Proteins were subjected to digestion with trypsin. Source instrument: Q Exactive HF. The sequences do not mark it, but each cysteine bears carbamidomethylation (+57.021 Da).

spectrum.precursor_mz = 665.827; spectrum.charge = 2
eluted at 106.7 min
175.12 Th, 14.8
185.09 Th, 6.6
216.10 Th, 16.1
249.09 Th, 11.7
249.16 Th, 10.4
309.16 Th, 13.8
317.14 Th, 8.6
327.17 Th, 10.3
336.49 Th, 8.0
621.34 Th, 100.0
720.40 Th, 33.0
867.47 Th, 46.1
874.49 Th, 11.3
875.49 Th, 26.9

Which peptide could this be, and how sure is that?
TNTM[Oxidation]FVPYVSR 0.99

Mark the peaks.
- 175.12: y1
- 216.10: b2
- 249.09: int TM[Oxidation]
- 317.14: b3
- 621.34: y5
- 720.40: y6
- 867.47: y7